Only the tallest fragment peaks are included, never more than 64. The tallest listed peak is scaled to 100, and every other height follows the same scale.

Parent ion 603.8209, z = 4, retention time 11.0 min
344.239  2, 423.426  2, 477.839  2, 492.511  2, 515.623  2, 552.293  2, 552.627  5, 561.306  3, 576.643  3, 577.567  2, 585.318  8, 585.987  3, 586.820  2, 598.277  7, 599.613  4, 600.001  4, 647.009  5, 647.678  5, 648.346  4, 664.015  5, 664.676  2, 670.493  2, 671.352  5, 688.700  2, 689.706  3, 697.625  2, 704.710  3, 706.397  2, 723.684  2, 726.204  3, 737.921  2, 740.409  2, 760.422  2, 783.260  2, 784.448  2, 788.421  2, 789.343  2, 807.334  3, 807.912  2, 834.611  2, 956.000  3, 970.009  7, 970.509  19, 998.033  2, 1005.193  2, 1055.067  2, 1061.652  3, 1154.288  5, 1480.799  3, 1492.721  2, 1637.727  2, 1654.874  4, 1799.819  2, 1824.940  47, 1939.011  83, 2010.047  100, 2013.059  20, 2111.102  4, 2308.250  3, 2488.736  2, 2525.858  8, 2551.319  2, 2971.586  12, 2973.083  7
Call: SMIKKPRPTRAEGSDVANAVLDG (prob. 0.90)
PTMs: none | Molecular formula: C101H174N32O34S | Monoisotopic mass: 2411.2591 Da | Error: -1.9 ppm | Explained intensity: 46% | Backbone bonds with an ion: 5 of 22 | Source protein: Pyruvate kinase PKM (Pkm, P52480) | Taxon: Mus musculus | Measured neutral mass: 2411.254 Da
Annotated peaks: 1654.874 [b15], 552.293 [b15 3+], 585.318 [b16 3+], 1939.011 [b18], 970.009 [b18 2+], 647.009 [b18 3+], 2010.047 [b19], 1055.067 [b20 2+]

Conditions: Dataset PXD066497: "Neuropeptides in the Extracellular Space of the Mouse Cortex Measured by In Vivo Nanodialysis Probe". organism=Mus musculus. Enzyme field: none; sample not digested. Analysis was carried out on timsTOF Pro.